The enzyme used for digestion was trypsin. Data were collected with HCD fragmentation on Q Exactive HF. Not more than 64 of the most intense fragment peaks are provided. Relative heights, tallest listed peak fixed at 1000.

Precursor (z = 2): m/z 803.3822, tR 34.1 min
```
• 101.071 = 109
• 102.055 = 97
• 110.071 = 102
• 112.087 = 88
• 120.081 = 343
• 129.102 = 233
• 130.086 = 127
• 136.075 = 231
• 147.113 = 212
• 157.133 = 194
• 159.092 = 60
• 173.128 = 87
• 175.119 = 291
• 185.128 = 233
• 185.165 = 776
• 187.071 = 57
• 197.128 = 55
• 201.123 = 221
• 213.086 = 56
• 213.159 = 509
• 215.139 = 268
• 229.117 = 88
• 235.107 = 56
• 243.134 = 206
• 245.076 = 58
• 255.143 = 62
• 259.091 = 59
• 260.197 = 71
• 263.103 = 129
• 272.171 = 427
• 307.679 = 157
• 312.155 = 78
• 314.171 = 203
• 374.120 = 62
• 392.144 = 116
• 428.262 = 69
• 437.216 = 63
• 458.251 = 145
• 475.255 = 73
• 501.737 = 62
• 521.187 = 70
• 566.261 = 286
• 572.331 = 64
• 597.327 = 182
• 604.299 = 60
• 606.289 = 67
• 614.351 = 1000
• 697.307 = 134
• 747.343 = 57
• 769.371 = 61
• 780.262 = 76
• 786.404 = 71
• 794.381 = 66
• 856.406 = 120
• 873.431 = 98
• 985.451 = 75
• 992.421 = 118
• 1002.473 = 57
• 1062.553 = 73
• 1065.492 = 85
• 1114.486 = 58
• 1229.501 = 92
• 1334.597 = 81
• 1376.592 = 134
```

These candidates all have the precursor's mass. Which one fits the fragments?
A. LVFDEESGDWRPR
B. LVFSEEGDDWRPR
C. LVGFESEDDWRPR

Result: A, LVFDEESGDWRPR.

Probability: 90%
Assignments: 102.06 (Imm-E); 112.09 (Imm-R-NH3); 120.08 (Imm-F); 159.09 (Imm-W); 175.12 (y1); 185.17 (a2); 213.16 (b2); 235.11 (int FD-CO); 245.08 (int DE); 255.14 (y2-NH3); 259.09 (int EE); 263.10 (int FD); 272.17 (y2); 374.12 (int DEE); 392.14 (int FDE); 437.22 (y7 2+); 475.26 (b4); 501.74 (y8 2+); 521.19 (int FDEE); 566.26 (y9 2+); 597.33 (y4-NH3); 604.30 (b5); 614.35 (y4); 697.31 (y11 2+); 769.37 (y6-NH3); 786.40 (y6); 794.38 (precursor-H2O 2+); 856.41 (y7-NH3); 873.43 (y7); 985.45 (y8-NH3); 992.42 (b9); 1002.47 (y8); 1114.49 (y9-NH3); 1334.60 (b11); 1376.59 (y11-NH3)